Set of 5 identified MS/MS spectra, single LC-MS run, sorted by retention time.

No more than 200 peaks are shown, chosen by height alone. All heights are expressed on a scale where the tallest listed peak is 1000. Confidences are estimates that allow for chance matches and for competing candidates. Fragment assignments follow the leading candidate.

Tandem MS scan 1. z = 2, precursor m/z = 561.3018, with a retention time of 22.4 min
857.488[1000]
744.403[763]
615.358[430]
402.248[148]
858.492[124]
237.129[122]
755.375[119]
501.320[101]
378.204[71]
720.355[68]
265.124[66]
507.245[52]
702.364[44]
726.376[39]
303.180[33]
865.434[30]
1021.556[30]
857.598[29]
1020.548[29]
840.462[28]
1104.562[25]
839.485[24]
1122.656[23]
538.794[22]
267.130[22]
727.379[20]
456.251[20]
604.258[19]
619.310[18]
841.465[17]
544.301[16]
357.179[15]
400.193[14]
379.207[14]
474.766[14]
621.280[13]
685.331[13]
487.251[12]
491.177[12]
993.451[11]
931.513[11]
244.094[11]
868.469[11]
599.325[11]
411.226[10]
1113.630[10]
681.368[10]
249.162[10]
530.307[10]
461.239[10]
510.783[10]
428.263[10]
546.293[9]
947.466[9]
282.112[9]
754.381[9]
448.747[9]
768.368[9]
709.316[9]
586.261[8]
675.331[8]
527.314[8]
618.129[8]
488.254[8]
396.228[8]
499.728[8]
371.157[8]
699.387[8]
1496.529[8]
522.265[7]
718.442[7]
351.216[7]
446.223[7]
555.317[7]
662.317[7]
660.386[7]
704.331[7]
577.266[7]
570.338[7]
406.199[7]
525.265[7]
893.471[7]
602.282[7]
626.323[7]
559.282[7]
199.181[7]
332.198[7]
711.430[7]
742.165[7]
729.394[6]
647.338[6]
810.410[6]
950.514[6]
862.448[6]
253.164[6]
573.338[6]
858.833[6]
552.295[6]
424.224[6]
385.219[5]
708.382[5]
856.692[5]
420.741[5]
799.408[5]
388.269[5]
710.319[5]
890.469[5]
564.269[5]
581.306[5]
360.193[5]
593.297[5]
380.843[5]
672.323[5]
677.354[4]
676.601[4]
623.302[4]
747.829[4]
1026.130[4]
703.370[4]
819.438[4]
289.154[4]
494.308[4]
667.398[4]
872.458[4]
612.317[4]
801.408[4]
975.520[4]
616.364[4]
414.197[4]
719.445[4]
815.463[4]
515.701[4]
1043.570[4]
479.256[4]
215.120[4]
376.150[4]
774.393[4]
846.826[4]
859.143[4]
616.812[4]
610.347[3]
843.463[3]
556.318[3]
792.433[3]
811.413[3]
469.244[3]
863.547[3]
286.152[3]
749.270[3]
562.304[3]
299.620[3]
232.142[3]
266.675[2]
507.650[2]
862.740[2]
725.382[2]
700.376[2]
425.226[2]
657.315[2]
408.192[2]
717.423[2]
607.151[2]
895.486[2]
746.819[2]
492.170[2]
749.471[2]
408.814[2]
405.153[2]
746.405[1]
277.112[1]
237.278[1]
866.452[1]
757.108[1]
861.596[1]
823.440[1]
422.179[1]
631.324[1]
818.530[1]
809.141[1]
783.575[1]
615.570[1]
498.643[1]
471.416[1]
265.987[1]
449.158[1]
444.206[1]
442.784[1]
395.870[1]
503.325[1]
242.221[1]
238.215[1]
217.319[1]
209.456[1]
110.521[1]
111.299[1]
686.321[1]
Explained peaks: 232.142 y2 | 303.180 y3 | 402.248 y4 | 501.320 y5 | 615.358 y6 | 744.403 y7 | 857.488 y8 | 1020.548 y9 | 510.783 y9(2+) | 265.124 b2 | 378.204 b3 | 507.245 b4 | 621.280 b5 | 720.355 b6 | 819.438 b7 | 890.469 b8 | 286.152 y3-17 | 385.219 y4-17 | 726.376 y7-18 | 839.485 y8-18 | 840.462 y8-17 | 420.741 y8-17(2+) | 360.193 b3-18 | 604.258 b5-17 | 801.408 b7-18 | 872.458 b8-18 | 237.129 a2 | 593.297 a5 | 552.295 p-18(2+) | 244.094 internal-EN | 357.179 internal-LEN | 406.199 internal-YLE | 379.207 b3 isotope | 616.364 y6 isotope | 727.379 y7-18 isotope | 841.465 y8-17 isotope | 858.492 y8 isotope | 1021.556 y9 isotope
Sequences that fit:
1. TYLENVVAGR	0.99
Backbone bonds with an ion: 8 of 9
Measured neutral mass: 1120.589 Da

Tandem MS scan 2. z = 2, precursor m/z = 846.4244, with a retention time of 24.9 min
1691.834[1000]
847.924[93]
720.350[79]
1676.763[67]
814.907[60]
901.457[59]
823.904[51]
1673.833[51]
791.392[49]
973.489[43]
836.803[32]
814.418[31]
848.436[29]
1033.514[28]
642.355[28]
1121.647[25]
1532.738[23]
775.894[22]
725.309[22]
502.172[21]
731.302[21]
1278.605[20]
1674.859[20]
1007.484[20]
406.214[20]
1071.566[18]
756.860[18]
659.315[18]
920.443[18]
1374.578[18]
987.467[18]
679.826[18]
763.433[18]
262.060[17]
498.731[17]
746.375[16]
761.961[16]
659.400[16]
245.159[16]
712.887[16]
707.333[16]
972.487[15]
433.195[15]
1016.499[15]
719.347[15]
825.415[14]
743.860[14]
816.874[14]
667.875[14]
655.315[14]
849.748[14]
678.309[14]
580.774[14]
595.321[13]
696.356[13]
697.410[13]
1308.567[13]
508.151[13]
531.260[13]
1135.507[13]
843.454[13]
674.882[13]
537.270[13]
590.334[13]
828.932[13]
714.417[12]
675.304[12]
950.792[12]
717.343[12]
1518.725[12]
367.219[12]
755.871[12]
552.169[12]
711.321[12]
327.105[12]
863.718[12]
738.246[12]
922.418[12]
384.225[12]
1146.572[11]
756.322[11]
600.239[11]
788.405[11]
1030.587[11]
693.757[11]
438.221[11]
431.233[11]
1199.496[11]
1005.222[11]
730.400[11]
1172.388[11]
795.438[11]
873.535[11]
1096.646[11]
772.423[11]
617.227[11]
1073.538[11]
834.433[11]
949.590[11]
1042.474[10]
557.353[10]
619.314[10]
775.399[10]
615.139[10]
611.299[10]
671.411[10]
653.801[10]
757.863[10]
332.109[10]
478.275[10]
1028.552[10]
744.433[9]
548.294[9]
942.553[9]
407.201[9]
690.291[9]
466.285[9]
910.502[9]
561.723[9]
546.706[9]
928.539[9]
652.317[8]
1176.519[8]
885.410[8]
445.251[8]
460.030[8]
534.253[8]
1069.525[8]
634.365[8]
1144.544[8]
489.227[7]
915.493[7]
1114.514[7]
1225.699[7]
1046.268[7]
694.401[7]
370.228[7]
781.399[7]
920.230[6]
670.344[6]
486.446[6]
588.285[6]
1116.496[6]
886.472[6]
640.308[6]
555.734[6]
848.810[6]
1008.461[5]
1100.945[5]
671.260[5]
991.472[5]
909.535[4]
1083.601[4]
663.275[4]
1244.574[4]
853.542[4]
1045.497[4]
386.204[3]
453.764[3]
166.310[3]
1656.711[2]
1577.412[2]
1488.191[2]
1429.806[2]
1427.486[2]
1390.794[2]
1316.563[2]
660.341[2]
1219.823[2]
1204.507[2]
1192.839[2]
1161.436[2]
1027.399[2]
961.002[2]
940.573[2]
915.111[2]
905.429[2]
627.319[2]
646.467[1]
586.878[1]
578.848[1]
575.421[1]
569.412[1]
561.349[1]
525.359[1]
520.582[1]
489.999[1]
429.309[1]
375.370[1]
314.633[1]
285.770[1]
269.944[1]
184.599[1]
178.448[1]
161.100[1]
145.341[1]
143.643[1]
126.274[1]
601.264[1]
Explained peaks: 619.314 y5 | 720.350 y6 | 791.392 y7 | 920.443 y8 | 1033.514 y9 | 384.225 b4 | 531.260 b5 | 659.315 b6 | 901.457 b8 | 972.487 b9 | 1073.538 b10 | 386.204 y3-17 | 1016.499 y9-17 | 1144.544 y10-17 | 1532.738 y13-17 | 595.321 b6-64 | 814.418 p-64(2+) | 1691.834 p
Sequences that fit:
1. AALQM(+15.99)QLEATTDEVR	0.90
Backbone bonds with an ion: 7 of 14
Measured neutral mass: 1690.834 Da

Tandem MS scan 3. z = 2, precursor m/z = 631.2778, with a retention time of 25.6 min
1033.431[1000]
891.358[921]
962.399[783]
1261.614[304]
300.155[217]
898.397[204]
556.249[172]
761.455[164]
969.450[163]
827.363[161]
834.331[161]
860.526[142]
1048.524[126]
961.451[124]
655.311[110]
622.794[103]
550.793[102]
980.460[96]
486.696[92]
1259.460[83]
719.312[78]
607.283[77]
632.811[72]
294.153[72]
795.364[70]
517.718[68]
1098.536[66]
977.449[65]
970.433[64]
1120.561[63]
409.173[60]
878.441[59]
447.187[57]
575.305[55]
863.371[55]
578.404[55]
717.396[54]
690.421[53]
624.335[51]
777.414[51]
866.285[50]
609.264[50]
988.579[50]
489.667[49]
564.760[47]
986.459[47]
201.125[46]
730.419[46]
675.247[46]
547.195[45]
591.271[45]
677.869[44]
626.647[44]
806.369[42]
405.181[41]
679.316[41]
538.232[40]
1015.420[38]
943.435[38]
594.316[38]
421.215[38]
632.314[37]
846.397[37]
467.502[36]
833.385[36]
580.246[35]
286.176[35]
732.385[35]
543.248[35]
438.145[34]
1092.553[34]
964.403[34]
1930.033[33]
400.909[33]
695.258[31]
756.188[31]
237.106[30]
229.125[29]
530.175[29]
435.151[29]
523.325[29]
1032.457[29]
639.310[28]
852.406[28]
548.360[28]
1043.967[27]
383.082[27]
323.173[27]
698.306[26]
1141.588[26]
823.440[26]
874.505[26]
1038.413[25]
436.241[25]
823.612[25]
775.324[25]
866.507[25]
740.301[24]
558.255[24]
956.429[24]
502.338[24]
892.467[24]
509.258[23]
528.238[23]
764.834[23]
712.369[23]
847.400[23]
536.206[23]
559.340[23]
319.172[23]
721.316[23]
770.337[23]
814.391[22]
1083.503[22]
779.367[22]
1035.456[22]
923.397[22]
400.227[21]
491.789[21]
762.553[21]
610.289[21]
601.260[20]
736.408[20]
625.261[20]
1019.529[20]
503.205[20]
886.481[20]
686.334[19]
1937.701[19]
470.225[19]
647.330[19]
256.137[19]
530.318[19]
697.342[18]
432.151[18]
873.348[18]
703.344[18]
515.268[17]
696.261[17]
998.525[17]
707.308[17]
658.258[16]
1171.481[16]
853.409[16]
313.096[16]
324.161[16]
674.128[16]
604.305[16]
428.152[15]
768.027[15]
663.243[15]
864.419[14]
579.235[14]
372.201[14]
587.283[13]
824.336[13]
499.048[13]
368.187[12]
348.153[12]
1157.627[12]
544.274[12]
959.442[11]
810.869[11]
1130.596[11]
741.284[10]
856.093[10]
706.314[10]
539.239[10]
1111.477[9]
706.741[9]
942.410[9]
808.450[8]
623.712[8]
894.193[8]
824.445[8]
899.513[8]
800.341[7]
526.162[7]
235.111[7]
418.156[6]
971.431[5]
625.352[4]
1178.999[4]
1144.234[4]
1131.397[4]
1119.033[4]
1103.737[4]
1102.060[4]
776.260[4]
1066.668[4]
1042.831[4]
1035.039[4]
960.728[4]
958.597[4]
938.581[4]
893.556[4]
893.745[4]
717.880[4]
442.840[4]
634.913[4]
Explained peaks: 294.153 y2 | 409.173 y3 | 556.249 y4 | 719.312 y5 | 834.331 y6 | 891.358 y7 | 962.399 y8 | 1033.431 y9 | 300.155 b3 | 543.248 b6 | 706.314 b7 | 538.232 y4-18 | 655.311 y5-64 | 770.337 y6-64 | 827.363 y7-64 | 873.348 y7-18 | 898.397 y8-64 | 1015.420 y9-18 | 564.760 y10-18(2+) | 201.125 a2 | 539.239 y4-18 isotope
Sequences that fit:
1. DIAAGDYFDM(+15.99)K	0.99
Backbone bonds with an ion: 8 of 10
Measured neutral mass: 1260.541 Da

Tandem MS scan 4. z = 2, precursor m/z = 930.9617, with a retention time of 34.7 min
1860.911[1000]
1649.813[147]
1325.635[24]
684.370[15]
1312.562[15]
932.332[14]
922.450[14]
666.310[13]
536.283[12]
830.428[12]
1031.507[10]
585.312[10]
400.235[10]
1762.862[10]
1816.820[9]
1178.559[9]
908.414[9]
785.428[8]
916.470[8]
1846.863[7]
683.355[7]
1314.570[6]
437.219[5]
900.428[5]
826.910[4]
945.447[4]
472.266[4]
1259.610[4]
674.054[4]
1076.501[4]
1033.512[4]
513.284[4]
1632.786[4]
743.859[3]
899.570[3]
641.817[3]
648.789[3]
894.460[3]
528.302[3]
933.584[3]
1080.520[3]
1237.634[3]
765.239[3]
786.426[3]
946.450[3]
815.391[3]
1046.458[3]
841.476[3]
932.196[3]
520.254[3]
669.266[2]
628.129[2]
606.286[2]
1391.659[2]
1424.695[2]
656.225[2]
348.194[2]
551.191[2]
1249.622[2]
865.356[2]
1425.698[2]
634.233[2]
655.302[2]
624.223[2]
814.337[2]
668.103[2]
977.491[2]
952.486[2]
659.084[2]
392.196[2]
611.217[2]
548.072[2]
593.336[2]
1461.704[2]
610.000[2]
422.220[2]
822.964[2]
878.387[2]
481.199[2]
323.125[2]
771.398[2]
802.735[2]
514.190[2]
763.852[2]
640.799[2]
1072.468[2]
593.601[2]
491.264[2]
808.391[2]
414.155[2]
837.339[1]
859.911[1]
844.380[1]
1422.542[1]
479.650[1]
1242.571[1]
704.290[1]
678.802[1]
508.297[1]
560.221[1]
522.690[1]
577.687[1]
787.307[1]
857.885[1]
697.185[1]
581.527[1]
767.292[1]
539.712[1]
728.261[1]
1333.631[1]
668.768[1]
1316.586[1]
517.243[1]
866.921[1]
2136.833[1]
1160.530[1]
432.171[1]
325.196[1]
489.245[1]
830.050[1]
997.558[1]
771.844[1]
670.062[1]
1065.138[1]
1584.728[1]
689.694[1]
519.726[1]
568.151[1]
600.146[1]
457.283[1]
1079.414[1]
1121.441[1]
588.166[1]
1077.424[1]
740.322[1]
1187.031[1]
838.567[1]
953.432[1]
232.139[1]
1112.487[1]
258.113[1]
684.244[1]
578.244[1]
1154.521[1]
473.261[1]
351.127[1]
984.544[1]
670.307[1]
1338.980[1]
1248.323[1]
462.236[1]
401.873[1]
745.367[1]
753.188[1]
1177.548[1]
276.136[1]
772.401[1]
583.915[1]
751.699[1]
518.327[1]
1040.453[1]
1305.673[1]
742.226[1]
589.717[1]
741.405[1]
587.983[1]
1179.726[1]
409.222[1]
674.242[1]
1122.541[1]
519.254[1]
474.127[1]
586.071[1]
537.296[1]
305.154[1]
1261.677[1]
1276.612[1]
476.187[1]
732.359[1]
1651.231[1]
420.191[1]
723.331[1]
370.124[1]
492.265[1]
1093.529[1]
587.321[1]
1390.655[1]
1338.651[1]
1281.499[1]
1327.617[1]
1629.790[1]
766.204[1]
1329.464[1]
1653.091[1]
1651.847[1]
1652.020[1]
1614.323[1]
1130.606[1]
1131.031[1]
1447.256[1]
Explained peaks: 232.139 y2 | 400.235 y4 | 585.312 y7 | 684.370 y8 | 785.428 y9 | 916.470 y10 | 1031.507 y11 | 1178.559 y12 | 1325.635 y13 | 1424.695 y14 | 1649.813 y16 | 437.219 b4 | 536.283 b5 | 683.355 b6 | 830.428 b7 | 945.447 b8 | 1076.501 b9 | 1177.548 b10 | 1276.612 b11 | 1333.631 b12 | 1390.655 b13 | 1461.704 b14 | 1629.790 b16 | 1632.786 y16-17 | 420.191 b4-17 | 519.254 b5-17 | 1316.586 b12-17 | 409.222 a4 | 922.450 p-17(2+) | 1860.911 p | 786.426 y9 isotope | 946.450 b8 isotope | 1425.698 y14 isotope
Sequences that fit:
1. PNPQVFFDMTVGGAPAGR	0.90
Backbone bonds with an ion: 13 of 17
Measured neutral mass: 1859.909 Da

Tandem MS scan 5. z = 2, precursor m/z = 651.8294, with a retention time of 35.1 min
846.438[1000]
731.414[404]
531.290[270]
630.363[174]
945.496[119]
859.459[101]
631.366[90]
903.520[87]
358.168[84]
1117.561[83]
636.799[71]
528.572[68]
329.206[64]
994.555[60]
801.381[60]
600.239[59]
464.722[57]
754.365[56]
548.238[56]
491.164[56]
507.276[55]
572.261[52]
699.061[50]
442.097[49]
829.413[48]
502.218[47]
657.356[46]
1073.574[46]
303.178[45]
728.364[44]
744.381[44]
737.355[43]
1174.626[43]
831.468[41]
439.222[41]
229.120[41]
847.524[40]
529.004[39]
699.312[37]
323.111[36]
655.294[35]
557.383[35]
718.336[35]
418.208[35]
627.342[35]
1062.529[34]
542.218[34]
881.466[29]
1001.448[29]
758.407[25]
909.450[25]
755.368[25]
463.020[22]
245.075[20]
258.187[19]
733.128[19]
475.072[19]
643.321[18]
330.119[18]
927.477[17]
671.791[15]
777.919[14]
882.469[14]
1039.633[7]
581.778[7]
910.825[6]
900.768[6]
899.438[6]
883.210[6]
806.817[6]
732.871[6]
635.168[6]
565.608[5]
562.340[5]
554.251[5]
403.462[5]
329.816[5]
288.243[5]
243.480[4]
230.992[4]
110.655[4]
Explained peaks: 303.178 y3 | 418.208 y4 | 531.290 y5 | 630.363 y6 | 731.414 y7 | 846.438 y8 | 945.496 y9 | 245.075 b2 | 358.168 b3 | 572.261 b5 | 829.413 y8-17 | 927.477 y9-18 | 439.222 b4-18 | 554.251 b5-18 | 655.294 b6-18 | 754.365 b7-18 | 643.321 p-17(2+) | 229.120 internal-DL | 631.366 y6 isotope | 755.368 b7-18 isotope
Sequences that fit:
1. EDLVDTVLDAGR	0.99
Backbone bonds with an ion: 8 of 11
Measured neutral mass: 1301.644 Da

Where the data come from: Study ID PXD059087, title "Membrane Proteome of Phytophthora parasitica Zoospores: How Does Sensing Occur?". The sample was obtained from Phytophthora nicotianae. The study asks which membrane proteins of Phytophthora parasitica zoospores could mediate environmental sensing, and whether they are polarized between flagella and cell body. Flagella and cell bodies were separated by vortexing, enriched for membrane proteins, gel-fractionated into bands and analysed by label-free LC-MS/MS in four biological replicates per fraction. Conditions of this sample: material: zoospore flagella membrane fraction; time: zoospore stage; medium: V8 liquid medium, then 2% water agar for 7 days, zoospores released in water; extract: membrane-enriched (Mem-PER), SDS-PAGE gel band in-gel tryptic digest. The peptides result from digestion with trypsin. The instrument in this experiment was timsTOF Pro.